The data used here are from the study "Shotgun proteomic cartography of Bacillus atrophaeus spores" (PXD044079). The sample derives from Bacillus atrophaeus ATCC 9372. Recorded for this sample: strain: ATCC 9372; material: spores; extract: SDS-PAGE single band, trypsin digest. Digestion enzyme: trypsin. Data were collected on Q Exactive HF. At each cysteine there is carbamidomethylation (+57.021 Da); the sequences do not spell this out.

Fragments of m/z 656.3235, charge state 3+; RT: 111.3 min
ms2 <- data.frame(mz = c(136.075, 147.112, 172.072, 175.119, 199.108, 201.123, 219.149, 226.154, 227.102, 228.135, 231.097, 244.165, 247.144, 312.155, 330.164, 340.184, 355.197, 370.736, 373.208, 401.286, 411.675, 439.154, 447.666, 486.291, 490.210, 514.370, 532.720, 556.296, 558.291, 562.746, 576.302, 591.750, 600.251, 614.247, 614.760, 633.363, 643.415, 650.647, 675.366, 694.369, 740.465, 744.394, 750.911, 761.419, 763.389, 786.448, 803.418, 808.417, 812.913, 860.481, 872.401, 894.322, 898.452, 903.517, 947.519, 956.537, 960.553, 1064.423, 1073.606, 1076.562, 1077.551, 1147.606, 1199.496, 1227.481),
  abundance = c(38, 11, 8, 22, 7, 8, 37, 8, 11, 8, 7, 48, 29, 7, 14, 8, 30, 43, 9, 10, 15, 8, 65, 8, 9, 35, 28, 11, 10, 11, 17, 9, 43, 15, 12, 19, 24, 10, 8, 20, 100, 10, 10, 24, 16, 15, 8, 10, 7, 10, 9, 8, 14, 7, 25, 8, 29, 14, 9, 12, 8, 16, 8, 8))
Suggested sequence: GNGNVAVEDIGYPELILR with a calcium ion in place of two protons (+37.947 Da) (unlocalised), probability 90%
Protein match: Dehydrogenase (BATR1942_18190, A0ABM5M369); Protein positions: 11-28; Taxon: Bacillus atrophaeus
Ions assigned:
y6	740.465
y6(2+)	370.736
immonium Y	136.075
y4	514.370
y8	960.553
y5	643.415
y1	175.119
y13(2+)	763.389
b11	1064.423
y16(2+)	898.452
y3	401.286
prec-NH3(3+)	650.647
b2	172.072
b9	894.322
b12	1227.481
int PEL	340.184
a12	1199.496
y14(2+)	812.913
y7	903.517